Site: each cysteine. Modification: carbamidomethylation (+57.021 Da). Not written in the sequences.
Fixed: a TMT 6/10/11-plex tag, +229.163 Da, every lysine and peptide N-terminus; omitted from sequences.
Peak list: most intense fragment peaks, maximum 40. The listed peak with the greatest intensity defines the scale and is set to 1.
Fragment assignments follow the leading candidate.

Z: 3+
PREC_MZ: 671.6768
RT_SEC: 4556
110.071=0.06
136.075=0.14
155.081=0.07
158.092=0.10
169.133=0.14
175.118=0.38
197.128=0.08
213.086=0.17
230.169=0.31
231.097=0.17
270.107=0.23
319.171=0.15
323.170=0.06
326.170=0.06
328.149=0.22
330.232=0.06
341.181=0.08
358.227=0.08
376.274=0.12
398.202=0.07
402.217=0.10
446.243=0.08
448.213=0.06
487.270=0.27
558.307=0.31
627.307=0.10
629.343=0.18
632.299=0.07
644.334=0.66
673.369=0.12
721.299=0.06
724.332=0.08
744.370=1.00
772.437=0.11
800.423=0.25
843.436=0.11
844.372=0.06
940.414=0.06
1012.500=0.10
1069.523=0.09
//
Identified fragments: {"175.118": "y1", "319.171": "y3", "448.213": "y4", "644.334": "y6", "800.423": "y8", "1012.500": "y10", "1069.523": "y11", "358.227": "b2", "487.270": "b3", "558.307": "b4", "629.343": "b5", "744.370": "b6", "843.436": "b7", "158.092": "y1-NH3", "627.307": "y6-NH3", "330.232": "a2", "155.081": "int. GP", "169.133": "int. VP-CO", "197.128": "int. VP", "213.086": "int. PD", "270.107": "int. GPD", "326.170": "int. PVE", "230.169": "intact tag"}
Peptide: GAEAAN[Deamidated]VTGPDGVPVEGSR (confidence 99%)
Mods: deamidation on N6 | Monoisotopic mass: 2012.0014 Da | Error: +3.6 ppm | Backbone bonds with an ion: 13 of 18 | Protein match: Y-box-binding protein 3 (YBX3, P16989) | Residues: 151-169 | Protein's organism: Homo sapiens

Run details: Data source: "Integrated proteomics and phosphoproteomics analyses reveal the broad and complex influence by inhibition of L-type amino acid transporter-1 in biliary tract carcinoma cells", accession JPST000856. Sample source (organism): Homo sapiens. Cells treated with JPH203 for 1 day; proteins digested, TMT-labelled, phosphopeptides enriched by immobilized metal affinity chromatography (IMAC) or whole proteome analysed; fractionated; LC-MS/MS on Q Exactive with MS2-based TMT quantitation. Sample details: strain: HuCCT1; material: biliary tract cancer cells; extract: whole proteome. Proteolytic enzyme: trypsin. Instrument = Q Exactive.